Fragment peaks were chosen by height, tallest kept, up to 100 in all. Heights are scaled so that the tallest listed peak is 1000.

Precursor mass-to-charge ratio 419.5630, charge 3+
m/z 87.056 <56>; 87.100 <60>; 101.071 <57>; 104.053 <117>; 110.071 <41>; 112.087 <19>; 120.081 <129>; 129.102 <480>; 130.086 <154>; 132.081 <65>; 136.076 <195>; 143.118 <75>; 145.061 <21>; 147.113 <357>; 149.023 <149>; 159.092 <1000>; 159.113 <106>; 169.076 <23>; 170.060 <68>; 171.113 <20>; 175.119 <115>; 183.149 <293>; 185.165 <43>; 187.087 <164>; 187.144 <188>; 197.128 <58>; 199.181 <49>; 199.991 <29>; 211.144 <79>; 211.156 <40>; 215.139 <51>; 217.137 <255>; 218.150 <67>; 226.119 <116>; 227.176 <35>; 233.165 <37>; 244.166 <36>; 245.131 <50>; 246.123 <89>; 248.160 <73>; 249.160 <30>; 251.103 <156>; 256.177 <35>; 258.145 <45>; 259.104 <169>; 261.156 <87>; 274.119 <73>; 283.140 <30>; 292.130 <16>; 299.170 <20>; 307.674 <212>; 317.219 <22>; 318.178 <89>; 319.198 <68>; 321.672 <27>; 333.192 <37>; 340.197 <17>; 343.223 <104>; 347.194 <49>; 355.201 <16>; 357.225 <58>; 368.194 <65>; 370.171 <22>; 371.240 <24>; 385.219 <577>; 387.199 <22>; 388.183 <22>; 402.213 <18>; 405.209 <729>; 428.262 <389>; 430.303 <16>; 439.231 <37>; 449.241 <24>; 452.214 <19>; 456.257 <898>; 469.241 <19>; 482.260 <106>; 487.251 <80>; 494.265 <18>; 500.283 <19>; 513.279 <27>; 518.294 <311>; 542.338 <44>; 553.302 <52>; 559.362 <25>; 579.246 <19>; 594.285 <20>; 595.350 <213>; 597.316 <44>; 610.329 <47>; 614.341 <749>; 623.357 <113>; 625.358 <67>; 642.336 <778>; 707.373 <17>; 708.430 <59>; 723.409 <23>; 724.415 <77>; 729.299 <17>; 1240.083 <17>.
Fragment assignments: N immonium = 87.056 | R-NH3 immonium = 112.087 | b2-NH3++ = 120.081 | y1-H2O = 129.102 | y1-NH3 = 130.086 | internal-SG = 145.061 | y1 = 147.113 | W immonium = 159.092 | internal-PI-CO = 183.149 | internal-PI = 211.144 | b2 = 256.177 | internal-ISG = 258.145 | internal-SGN = 259.104 | y2 = 261.156 | y6-H2O++ = 299.170 | y3 = 318.178 | b5++ = 321.672 | internal-PISG = 355.201 | a3 = 357.225 | b3-NH3 = 368.194 | b3 = 385.219 | y4-H2O = 387.199 | y4-NH3 = 388.183 | y4 = 405.209 | a4 = 428.262 | b4-NH3 = 439.231 | b4 = 456.257 | internal-PISGN = 469.241 | y5-H2O = 500.283 | y5 = 518.294 | a5 = 614.341 | b5 = 642.336
Putative peptide: RVEAWPISGNK
Posterior probability: 99%
Mods: none | Elemental formula: C56H89N17O16 | Mass error: -0.1 ppm | Share of listed intensity explained: 63% | Bond coverage: 9 of 10 | Neutral mass: 1255.667 Da

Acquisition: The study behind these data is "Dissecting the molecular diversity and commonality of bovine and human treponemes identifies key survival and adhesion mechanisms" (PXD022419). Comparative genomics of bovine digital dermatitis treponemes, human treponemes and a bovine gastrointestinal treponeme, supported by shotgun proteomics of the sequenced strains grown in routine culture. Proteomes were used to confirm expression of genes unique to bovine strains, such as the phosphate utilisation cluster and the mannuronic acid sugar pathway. The protease here was trypsin. Data acquired on Q Exactive.